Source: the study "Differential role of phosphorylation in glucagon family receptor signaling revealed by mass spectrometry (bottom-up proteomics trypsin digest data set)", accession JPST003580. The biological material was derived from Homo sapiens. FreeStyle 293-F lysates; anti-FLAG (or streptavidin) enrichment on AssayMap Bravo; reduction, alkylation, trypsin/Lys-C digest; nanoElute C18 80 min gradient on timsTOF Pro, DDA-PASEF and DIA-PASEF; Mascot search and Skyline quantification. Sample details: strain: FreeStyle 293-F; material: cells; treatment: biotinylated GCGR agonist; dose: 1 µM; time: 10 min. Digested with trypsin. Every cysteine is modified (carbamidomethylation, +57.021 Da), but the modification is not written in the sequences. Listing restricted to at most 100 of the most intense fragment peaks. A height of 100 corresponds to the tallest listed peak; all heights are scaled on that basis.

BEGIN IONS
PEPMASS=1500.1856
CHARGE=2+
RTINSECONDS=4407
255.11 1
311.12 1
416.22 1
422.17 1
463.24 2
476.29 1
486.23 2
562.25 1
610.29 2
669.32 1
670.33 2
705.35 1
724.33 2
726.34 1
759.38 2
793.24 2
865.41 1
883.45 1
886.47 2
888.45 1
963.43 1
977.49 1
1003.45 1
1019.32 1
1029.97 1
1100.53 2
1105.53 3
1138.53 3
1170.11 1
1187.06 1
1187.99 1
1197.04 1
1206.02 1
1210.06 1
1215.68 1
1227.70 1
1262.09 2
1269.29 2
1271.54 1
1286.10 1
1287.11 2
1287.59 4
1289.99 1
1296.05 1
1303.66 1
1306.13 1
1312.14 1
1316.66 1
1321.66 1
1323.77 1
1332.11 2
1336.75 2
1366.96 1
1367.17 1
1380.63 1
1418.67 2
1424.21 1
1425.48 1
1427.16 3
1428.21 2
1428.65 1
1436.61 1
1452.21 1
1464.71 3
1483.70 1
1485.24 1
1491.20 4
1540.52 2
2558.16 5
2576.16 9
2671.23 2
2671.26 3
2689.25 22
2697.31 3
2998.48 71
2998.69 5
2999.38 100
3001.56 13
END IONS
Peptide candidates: {"EIGLWFHPEELVDYTSCAQNWIYE": "90%"}
Modifications: only the fixed ones
Theoretical neutral mass: 2998.3484 Da
Precursor error: +2.8 ppm
Bonds covered: 6 of 23
Protein match: Nucleoside diphosphate kinase A (NME1, P15531)
Organism: Homo sapiens
Measured neutral mass: 2998.357 Da
Residues the ladder does not order: E1-H7, P8-Y14, T15-Q19, Y23-E24
Annotation:
311.12,y2
610.29,y4
724.33,y5
1271.54,y10
883.45,b7
1138.53,b19^2
2576.16,b21
2689.25,b22
1427.16,y23-NH3^2
1029.97,b17-H2O^2
2558.16,b21-H2O
2671.23,b22-H2O
1491.20,p-H2O^2
2999.38,p
Likely co-fragmented peptide: TLSSSTQASIEIDSLYEGIDFYTSITR, 2+, precursor 1499.25. Ions: y4 476.29, b7 705.35, b11 1105.53, y12 1464.71